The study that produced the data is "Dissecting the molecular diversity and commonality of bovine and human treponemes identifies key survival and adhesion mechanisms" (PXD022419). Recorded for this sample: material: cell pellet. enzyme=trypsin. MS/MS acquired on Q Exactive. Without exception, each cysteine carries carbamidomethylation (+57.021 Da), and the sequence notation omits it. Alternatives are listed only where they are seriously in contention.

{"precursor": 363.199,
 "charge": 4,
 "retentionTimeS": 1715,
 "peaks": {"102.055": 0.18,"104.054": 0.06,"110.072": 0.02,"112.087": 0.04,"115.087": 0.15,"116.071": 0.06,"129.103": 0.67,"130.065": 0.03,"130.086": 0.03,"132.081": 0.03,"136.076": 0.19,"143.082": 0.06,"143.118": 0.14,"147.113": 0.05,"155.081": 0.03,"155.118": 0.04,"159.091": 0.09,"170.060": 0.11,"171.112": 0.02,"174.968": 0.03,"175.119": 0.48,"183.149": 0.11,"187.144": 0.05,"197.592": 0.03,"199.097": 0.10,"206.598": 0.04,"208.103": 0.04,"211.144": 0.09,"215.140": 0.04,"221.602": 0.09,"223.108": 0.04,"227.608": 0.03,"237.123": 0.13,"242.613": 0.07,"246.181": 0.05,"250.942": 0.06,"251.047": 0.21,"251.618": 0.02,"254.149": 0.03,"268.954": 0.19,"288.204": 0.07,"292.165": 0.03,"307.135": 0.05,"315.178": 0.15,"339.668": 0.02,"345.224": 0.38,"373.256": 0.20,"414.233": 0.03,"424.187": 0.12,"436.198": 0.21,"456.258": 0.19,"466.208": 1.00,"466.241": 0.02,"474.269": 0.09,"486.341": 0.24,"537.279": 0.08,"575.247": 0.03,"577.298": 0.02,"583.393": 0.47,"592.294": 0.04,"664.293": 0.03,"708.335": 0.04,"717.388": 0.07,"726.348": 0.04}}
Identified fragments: {"102.055": "imm(E)", "112.087": "imm(R-NH3)", "136.076": "imm(Y)", "175.119": "y1", "288.204": "y2", "345.224": "y3", "414.233": "b4", "456.258": "y4-H2O", "474.269": "y4", "577.298": "b5"}
Best candidate: LKGDYKEAAEGIR
ID confidence: 0.99
Modified residues: none
Molecular formula: C63H104N18O21
Monoisotopic mass: 1448.7623 Da
Explained intensity: 22%
Backbone bonds with an ion: 6 of 12
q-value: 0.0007